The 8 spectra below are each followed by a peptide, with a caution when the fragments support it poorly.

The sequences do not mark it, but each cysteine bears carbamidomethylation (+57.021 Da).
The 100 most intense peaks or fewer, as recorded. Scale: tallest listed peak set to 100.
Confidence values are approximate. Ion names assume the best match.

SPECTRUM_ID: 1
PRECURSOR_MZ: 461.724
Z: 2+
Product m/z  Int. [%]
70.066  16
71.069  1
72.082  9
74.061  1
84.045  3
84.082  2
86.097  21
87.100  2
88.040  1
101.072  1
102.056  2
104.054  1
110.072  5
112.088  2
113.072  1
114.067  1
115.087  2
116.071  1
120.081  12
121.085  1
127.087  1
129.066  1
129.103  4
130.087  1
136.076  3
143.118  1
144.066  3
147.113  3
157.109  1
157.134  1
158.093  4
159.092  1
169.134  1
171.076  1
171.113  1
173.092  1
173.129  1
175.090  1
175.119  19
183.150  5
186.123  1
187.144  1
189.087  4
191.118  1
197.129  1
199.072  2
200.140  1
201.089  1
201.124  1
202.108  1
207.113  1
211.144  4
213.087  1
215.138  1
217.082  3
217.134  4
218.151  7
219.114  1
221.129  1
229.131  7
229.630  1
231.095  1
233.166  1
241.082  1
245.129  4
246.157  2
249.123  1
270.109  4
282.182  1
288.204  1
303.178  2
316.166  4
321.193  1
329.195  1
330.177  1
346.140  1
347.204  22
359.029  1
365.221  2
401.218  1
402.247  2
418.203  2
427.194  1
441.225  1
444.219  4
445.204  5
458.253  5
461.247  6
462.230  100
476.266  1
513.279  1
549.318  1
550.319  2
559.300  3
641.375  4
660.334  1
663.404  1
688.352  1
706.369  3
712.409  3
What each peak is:
175.119 → y1 +R
458.253 → y3 +PW
559.300 → y4 +T
706.369 → y5 +F
217.082 → b2 +DT
157.109 → y1-H2O
158.093 → y1-NH3
441.225 → y3-NH3
688.352 → y5-H2O
199.072 → b2-H2O
346.140 → b3-H2O
88.040 → a1
189.087 → a2
70.066 → immonium P
74.061 → immonium T
112.088 → immonium R-NH3
120.081 → immonium F
159.092 → immonium W
71.069 → immonium P iso1
121.085 → immonium F iso1
Proposed peptide: DTFTPWR
How sure: 40%
Alternatives: none close

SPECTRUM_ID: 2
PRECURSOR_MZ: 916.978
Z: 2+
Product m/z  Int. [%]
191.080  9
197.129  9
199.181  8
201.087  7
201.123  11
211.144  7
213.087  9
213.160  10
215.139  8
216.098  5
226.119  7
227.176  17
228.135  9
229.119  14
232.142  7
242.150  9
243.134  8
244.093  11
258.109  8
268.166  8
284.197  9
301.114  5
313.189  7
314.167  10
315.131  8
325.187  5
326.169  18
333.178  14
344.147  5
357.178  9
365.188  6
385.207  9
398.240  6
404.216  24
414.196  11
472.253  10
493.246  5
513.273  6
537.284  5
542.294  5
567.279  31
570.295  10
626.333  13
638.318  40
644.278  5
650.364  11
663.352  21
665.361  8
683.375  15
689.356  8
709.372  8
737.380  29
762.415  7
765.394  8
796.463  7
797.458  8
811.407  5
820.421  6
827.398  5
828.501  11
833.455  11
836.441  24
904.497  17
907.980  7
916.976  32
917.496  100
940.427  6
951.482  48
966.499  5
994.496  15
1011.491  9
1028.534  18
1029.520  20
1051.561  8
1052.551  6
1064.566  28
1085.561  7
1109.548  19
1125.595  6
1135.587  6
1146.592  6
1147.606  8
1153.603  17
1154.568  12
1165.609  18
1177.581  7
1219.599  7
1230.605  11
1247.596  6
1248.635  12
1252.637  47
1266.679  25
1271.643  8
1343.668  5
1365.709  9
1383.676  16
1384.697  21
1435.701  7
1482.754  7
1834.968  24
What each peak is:
333.178 → y3 +ADK
951.482 → y9
197.129 → b2 +VP
325.187 → b4 +GA
765.394 → b10-H2O
1482.754 → b17-H2O
907.980 → prec-H2O^2+
916.976 → prec^2+
Proposed peptide: VPGAAGATGTVEGFTAIADK
How sure: 45%
Alternatives: none close

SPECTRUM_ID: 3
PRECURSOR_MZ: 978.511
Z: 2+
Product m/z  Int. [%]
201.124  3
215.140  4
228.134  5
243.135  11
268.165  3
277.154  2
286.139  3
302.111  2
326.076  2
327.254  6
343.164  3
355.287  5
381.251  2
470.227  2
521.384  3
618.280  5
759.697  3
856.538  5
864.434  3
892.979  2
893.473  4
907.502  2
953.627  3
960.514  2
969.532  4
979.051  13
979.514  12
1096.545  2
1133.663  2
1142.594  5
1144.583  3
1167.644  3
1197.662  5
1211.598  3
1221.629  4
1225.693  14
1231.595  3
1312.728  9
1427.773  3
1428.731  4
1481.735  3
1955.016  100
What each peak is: no ion series assigned
Proposed peptide: unknown

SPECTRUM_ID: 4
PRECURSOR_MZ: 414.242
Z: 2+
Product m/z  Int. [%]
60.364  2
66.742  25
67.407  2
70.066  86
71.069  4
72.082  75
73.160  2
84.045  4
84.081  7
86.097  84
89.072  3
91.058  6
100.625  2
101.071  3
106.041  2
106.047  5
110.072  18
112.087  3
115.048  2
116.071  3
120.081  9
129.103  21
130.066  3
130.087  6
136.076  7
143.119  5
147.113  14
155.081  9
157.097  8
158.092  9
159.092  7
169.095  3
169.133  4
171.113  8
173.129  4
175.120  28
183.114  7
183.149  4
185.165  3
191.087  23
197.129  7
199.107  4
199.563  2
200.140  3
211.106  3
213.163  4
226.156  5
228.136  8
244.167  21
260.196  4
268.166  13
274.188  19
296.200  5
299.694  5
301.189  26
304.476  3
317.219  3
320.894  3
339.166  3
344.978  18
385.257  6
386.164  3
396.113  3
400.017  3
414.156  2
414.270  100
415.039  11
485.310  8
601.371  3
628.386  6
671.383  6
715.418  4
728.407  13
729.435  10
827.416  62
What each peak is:
147.113 → y1 +K
244.167 → y2 +P
301.189 → y3 +G
485.310 → y5 +AI
671.383 → y6 +W
728.407 → y7 +G
157.097 → b2 +VG
130.087 → y1-NH3
226.156 → y2-H2O
129.103 → a2
143.119 → internal IG-CO
155.081 → internal GP
171.113 → internal IG
268.166 → internal IGP
70.066 → immonium P
72.082 → immonium V
84.081 → immonium K-NH3
86.097 → immonium L/I
159.092 → immonium W
71.069 → immonium P iso1
Proposed peptide: VGWAIGPK
How sure: 85%
Alternatives: none close
Cleavages seen: 6 of 7; Taxon: Streptomyces rimosus

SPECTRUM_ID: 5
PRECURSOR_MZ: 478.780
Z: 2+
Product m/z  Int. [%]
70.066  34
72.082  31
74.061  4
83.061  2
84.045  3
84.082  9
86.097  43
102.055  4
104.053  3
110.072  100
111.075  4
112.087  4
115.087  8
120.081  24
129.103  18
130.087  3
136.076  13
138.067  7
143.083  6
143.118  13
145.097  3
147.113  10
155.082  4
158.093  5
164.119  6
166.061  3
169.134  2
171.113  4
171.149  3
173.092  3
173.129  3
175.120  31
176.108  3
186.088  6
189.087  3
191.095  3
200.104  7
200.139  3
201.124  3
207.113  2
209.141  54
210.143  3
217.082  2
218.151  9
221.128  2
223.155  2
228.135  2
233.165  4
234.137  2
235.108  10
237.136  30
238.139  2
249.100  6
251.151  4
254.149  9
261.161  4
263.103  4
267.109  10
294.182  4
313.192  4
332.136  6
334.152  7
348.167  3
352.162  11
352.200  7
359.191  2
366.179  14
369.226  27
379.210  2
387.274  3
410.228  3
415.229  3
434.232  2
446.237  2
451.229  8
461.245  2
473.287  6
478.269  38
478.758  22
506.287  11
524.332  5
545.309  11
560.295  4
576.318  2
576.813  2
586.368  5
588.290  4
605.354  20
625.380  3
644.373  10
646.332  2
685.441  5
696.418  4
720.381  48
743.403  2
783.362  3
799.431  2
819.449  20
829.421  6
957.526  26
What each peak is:
175.120 → y1 +R
446.237 → y4 +EAA
545.309 → y5 +V
644.373 → y6 +V
143.083 → b2 +AA
200.104 → b3 +G
313.192 → b4 +L
158.093 → y1-NH3
115.087 → a2
72.082 → immonium V
84.045 → immonium E-H2O
86.097 → immonium L/I
102.055 → immonium E
112.087 → immonium R-NH3
Proposed peptide: AAGLVVEAAR
How sure: 75%
Alternatives: none close

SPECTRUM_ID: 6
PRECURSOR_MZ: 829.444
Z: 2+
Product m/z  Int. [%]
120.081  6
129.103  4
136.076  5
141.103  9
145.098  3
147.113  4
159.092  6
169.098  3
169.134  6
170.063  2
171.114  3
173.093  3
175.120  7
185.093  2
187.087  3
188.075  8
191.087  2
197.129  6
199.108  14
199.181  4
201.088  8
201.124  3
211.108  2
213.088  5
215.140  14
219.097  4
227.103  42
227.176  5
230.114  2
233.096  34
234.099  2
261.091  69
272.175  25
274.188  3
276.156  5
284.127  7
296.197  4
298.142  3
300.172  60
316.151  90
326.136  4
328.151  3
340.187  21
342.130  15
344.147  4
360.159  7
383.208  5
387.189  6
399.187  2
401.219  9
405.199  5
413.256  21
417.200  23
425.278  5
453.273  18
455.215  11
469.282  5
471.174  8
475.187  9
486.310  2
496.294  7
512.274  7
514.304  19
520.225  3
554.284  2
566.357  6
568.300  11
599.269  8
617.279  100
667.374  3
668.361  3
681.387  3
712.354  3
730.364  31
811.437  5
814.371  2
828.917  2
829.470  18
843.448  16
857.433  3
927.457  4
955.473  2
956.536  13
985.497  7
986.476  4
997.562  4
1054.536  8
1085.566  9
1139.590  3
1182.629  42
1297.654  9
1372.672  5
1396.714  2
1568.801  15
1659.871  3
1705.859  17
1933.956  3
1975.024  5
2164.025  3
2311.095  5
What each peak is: no ion series assigned
Proposed peptide: no confident match

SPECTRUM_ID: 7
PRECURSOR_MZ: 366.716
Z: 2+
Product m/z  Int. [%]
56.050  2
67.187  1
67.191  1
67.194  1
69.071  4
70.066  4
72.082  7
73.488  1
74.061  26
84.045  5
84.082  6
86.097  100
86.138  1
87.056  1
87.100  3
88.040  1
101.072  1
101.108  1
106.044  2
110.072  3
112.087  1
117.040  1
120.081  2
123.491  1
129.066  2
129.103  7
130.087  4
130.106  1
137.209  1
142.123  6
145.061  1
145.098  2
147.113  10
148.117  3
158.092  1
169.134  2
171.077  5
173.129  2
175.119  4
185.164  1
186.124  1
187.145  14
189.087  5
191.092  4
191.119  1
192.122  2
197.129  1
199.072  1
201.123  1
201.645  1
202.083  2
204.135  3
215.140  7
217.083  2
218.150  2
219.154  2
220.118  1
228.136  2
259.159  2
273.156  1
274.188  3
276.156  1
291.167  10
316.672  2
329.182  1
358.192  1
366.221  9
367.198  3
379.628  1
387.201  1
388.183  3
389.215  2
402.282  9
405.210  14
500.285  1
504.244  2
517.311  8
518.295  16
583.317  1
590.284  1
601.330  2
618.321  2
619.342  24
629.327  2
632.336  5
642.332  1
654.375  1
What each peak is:
147.113 → y1 +K
204.135 → y2 +G
291.167 → y3 +S
405.210 → y4 +N
518.295 → y5 +I
619.342 → y6 +T
215.140 → b2 +IT
129.103 → y1-H2O
130.087 → y1-NH3
186.124 → y2-H2O
273.156 → y3-H2O
387.201 → y4-H2O
388.183 → y4-NH3
500.285 → y5-H2O
601.330 → y6-H2O
197.129 → b2-H2O
187.145 → a2
145.061 → internal SG
202.083 → internal NS
228.136 → internal IN
329.182 → internal TIN
74.061 → immonium T
84.082 → immonium K-NH3
86.097 → immonium L/I
87.056 → immonium N
101.108 → immonium K
87.100 → immonium L/I iso1
130.106 → y1-H2O iso1
148.117 → y1 iso1
Proposed peptide: ITINSGK
How sure: 95%
Alternatives: none close
Cleavages seen: 6 of 6; Taxon: Streptomyces rimosus

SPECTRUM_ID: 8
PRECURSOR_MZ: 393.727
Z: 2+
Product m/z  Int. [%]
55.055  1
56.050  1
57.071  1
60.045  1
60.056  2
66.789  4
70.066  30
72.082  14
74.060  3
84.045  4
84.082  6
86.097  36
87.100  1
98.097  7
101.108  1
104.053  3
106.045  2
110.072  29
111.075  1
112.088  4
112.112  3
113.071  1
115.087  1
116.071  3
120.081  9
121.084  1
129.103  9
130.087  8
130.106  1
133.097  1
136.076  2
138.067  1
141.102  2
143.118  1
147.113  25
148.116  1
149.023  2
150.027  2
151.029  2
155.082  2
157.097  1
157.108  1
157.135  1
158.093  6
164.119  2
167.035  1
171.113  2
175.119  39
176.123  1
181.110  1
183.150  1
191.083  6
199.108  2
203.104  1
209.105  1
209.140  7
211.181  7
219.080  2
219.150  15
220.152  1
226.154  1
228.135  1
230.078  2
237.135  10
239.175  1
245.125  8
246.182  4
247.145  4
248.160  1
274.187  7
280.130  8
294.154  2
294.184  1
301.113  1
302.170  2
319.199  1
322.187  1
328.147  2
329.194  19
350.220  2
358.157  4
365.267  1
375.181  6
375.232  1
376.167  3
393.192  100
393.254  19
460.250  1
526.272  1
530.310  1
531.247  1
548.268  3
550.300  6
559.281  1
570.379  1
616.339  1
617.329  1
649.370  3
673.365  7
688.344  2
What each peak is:
175.119 → y1 +R
274.187 → y2 +V
460.250 → y4 +AD
616.339 → y6 +GV
673.365 → y7 +G
171.113 → b2 +IG
228.135 → b3 +G
157.108 → y1-H2O
158.093 → y1-NH3
143.118 → a2
72.082 → immonium V
86.097 → immonium L/I
112.088 → immonium R-NH3
87.100 → immonium L/I iso1
176.123 → y1 iso1
Proposed peptide: IGGVADVR
How sure: 70%
Alternatives: none close

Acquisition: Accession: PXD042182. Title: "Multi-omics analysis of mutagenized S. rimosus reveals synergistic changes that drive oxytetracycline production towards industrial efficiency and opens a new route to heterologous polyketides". The sample analysed here came from Streptomyces rimosus subsp. rimosus. The proteins were cleaved with trypsin. Recorded on Q Exactive HF. Charge deconvolution was applied to those fragments whose charge was readable.